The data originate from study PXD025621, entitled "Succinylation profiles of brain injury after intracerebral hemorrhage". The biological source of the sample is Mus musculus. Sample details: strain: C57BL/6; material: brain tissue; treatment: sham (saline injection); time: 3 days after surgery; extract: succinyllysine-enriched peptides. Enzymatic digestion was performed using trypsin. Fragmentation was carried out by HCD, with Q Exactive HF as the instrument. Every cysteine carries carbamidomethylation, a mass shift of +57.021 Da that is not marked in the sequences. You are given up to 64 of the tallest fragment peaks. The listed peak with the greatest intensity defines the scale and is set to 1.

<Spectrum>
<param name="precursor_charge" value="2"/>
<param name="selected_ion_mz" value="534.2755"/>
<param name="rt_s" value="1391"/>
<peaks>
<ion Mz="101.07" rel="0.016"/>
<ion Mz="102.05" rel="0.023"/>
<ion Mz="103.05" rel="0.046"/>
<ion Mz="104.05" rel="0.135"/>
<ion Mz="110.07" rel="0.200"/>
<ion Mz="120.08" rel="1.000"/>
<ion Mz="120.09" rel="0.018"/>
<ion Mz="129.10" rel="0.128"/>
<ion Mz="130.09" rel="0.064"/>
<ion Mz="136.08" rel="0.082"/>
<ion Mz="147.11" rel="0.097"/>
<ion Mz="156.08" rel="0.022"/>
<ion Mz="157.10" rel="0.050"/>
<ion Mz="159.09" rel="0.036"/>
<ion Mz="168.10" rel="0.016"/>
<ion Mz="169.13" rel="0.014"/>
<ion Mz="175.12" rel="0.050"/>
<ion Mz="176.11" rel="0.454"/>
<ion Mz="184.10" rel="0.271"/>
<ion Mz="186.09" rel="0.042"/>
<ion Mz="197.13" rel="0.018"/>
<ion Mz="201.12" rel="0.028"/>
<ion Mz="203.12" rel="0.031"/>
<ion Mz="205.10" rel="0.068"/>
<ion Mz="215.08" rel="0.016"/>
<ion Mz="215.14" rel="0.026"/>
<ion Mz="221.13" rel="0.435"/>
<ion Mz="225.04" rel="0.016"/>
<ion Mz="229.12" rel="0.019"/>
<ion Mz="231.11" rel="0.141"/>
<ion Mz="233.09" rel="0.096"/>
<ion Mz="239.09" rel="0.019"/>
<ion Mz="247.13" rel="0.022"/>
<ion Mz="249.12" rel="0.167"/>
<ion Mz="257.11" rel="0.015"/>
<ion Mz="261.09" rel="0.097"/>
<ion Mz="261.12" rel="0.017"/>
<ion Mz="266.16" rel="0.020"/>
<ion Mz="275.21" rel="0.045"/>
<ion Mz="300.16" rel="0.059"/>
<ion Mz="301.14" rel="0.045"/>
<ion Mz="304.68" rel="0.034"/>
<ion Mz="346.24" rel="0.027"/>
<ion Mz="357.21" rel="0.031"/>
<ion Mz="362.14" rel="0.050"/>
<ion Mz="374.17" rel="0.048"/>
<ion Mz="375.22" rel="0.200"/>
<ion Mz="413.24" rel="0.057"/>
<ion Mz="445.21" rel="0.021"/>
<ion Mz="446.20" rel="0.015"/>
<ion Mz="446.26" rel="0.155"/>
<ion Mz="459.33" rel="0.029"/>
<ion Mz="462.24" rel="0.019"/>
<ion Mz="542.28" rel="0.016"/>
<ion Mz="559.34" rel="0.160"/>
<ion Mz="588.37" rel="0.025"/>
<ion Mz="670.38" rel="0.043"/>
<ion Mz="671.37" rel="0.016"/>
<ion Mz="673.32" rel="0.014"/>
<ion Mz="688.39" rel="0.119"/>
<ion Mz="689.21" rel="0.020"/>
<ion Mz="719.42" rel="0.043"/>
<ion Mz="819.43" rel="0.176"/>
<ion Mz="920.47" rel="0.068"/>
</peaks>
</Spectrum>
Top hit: FTMELAK[Succinyl]K (0.99)
Elemental formula: C48H78N10O15S
Precursor mass error: -0.4 ppm
Bond coverage: 7 of 7
Organism: Mus musculus
Order not fixed by the main ion series: none
Assignments: 102.05: imm. E, 104.05: imm. M, 120.08: imm. F, 129.10: y1-H2O+, 130.09: y1-NH3+, 147.11: y1+, 205.10: int. TM-CO, 215.08: int. TM-H2O, 221.13: a2+, 231.11: b2-H2O+, 233.09: int. TM, 249.12: b2+, 261.09: int. ME, 300.16: int. AK[Succinyl], 357.21: y2-H2O+, 374.17: int. MEL, 375.22: y2+, 413.24: int. LAK[Succinyl], 445.21: int. MELA, 446.26: y3+, 542.28: int. ELAK[Succinyl], 559.34: y4+, 688.39: y5+, 819.43: y6+, 920.47: y7+